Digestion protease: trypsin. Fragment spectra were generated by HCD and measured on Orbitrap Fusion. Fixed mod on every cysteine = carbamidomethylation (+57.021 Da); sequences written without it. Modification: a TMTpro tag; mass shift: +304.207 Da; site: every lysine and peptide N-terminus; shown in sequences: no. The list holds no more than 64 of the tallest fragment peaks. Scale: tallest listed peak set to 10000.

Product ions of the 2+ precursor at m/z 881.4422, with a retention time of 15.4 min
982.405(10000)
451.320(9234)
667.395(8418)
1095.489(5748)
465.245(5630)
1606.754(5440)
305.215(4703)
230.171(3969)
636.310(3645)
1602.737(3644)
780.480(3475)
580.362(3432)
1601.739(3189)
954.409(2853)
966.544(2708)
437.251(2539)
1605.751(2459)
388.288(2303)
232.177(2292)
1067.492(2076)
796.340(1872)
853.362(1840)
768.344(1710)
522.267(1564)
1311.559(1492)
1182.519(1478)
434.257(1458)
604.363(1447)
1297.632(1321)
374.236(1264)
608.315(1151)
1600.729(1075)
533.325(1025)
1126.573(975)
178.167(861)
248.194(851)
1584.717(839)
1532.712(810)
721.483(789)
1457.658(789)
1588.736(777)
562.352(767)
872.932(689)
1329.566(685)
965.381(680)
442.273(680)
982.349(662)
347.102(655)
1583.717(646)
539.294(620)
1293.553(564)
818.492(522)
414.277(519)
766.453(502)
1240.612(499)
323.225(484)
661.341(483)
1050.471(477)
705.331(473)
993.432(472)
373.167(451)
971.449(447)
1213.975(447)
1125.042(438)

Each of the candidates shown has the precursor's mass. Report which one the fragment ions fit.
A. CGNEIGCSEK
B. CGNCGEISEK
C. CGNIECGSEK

Result: B, CGNCGEISEK.

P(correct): 0.99
Peak annotations: 305.215 (whole tag), 347.102 (internal CGE), 437.251 (a1), 451.320 (y1), 465.245 (b1), 522.267 (b2), 562.352 (y2-H2O), 580.362 (y2), 608.315 (a3), 636.310 (b3), 667.395 (y3), 768.344 (a4), 780.480 (y4), 796.340 (b4), 853.362 (b5), 872.932 (precursor-NH3 2+), 954.409 (a6), 965.381 (b6-NH3), 966.544 (y6), 982.405 (b6), 1067.492 (a7), 1095.489 (b7), 1126.573 (y7), 1182.519 (b8), 1240.612 (y8), 1293.553 (b9-H2O), 1297.632 (y9), 1311.559 (b9)